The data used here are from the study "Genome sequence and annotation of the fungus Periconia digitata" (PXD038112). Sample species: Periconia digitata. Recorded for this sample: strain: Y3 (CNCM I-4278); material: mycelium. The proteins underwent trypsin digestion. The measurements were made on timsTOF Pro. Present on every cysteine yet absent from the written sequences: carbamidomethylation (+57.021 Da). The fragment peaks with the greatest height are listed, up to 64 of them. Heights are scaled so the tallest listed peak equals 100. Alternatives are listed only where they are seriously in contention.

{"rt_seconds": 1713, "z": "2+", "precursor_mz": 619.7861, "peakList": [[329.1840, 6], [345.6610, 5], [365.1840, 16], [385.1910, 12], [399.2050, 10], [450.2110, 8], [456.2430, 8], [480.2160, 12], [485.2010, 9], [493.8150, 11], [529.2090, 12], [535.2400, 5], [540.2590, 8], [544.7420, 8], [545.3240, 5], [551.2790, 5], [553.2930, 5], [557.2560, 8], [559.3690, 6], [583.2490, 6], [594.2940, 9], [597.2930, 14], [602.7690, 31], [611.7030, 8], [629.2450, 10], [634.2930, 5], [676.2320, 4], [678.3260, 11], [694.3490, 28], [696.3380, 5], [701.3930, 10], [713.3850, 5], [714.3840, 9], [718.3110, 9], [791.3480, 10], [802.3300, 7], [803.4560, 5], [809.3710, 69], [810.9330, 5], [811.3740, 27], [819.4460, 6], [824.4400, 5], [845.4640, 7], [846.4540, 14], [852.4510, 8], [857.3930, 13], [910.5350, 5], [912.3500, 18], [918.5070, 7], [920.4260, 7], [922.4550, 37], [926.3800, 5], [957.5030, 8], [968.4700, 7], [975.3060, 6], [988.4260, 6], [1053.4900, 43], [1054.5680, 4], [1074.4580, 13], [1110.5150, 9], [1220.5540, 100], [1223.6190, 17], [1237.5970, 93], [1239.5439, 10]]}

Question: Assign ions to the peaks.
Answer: 365.1840 [y3 +MSK]; 480.2160 [y4 +D]; 694.3490 [y6 +TI]; 809.3710 [y7 +D]; 922.4550 [y8 +L]; 1053.4900 [y9 +M]; 1110.5150 [y10 +G]; 791.3480 [y7-H2O]; 988.4260 [b9-NH3]; 1074.4580 [b10-H2O]

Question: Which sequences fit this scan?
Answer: QGMLDTIDMSK (near certain)

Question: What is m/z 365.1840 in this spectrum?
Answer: At m/z 365.1840 the ion is y3, which denotes the last 3 residues (MSK), charge 1+.

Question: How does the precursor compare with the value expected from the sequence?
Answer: The calculated m/z is 619.7914, so the error is -8.6 ppm.

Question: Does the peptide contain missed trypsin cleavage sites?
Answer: The peptide contains none.

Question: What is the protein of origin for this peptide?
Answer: Proline dehydrogenase (PDIGIT_LOCUS7862, A0A9W4UFJ3), residues 184 to 194.